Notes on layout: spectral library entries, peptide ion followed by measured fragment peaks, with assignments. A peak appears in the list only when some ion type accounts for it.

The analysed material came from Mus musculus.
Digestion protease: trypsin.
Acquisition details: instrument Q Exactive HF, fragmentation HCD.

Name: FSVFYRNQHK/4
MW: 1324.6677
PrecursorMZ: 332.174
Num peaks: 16
110.072 10 Imm-H
120.081 100 Imm-F
129.102 13 y1-H2O
130.087 7 y1-NH3
136.075 3 Imm-Y
147.113 11 y1
159.113 42 internal-SV-CO
187.108 5 internal-SV
207.113 3 a2
266.161 2 y2-H2O
284.172 2 y2
414.710 2 y6-NH3²⁺
423.222 6 y6²⁺
488.248 8 y7-NH3²⁺
496.757 25 y7²⁺
546.291 2 y8²⁺
Certainty: 0.99

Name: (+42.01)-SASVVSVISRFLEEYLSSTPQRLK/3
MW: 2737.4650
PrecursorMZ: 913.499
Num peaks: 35
120.081 12 Imm-F
136.076 35 Imm-Y
147.113 13 y1
183.076 17 b2-H2O
201.087 10 b2
270.108 68 b3-H2O
288.119 35 b3
369.177 85 b4-H2O
387.188 50 b4
458.764 11 y8²⁺
486.256 26 b5
505.784 12 b10-H2O²⁺
515.307 10 y9²⁺
555.277 14 b6-H2O
596.840 10 y10²⁺
641.410 45 y5
644.866 13 b12²⁺
654.346 15 b7-H2O
709.390 12 b13²⁺
742.458 16 y6
829.492 31 y7
916.522 76 y8
977.526 15 y16²⁺
1028.572 16 b10
1029.602 36 y9
1034.067 31 y17²⁺
1083.602 22 y18²⁺
1127.122 88 y19²⁺
1168.147 12 y20-NH3²⁺
1175.645 16 b11
1176.658 100 y20²⁺
1192.667 10 y10
1226.192 16 y21²⁺
1288.732 13 b12
1546.814 19 b14
Certainty: 0.99